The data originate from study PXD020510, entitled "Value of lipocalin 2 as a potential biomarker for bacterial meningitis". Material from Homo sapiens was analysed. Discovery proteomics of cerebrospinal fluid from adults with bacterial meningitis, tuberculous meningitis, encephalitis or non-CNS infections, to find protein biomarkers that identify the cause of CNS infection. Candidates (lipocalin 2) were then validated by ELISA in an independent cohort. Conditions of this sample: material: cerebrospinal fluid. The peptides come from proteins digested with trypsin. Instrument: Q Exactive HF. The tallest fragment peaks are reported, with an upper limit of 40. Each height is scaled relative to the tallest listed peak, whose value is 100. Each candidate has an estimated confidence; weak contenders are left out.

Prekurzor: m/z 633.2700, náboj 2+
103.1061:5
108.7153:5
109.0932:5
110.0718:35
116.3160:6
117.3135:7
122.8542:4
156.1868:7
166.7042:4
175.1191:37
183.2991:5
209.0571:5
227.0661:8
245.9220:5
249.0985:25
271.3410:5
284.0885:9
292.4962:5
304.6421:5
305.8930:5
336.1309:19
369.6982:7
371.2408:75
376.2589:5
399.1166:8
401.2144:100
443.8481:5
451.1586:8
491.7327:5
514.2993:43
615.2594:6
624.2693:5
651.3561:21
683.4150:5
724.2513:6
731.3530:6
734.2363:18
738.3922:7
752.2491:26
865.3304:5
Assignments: y1 +R 175.1191 | y3 +PE 401.2144 | y4 +L 514.2993 | y5 +H 651.3561 | y6 +S 738.3922 | y6^2 369.6982 | y8^2 +DE 491.7327 | b2 +EN(-17.03) 227.0661 | b3 +G 284.0885 | b4 +D 399.1166 | b7 +ESH 752.2491 | b8 +L 865.3304 | b2-18 209.0571 | b7-18 734.2363 | a7 724.2513 | p-18^2 624.2693 | Imm-H 110.0718
Top hit: EN(-17.03)GDESHLPER
Estimated confidence: 75%
Measured neutral mass: 1264.525 Da